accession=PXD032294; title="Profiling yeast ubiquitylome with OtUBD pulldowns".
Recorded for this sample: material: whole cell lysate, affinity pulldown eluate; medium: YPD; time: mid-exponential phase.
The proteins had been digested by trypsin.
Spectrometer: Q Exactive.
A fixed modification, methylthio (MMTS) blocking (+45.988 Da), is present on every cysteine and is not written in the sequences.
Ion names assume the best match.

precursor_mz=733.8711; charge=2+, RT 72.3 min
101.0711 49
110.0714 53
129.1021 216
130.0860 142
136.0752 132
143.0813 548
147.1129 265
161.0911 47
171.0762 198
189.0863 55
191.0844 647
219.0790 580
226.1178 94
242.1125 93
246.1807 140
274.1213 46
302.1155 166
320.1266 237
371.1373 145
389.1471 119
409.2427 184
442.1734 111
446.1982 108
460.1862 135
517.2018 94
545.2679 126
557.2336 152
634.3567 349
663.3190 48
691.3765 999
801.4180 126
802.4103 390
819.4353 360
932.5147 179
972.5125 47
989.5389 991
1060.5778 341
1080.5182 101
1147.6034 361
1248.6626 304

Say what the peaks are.
147.1129	y1 +K
246.1807	y2 +V
409.2427	y3 +Y
634.3567	y5 +PQ
691.3765	y6 +G
819.4353	y7 +Q
932.5147	y8 +L
989.5389	y9 +G
1060.5778	y10 +A
1147.6034	y11 +S
1248.6626	y12 +T
219.0790	b2 +SM
320.1266	b3 +T
129.1021	y1-H2O
130.0860	y1-NH3
802.4103	y7-NH3
972.5125	y9-NH3
302.1155	b3-H2O
389.1471	b4-H2O
460.1862	b5-H2O
517.2018	b6-H2O
191.0844	a2
161.0911	int. TS-CO
171.0762	int. TS-H2O
189.0863	int. TS
226.1178	int. PQ
101.0711	imm(Q)
136.0752	imm(Y)

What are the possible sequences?
SMTSAGLQGPQYVK
Est. probability: 0.99

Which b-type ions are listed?
b2 and b3.

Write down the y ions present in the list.
y1, y2, y3, y5, y6, y7, y8, y9, y10, y11 and y12.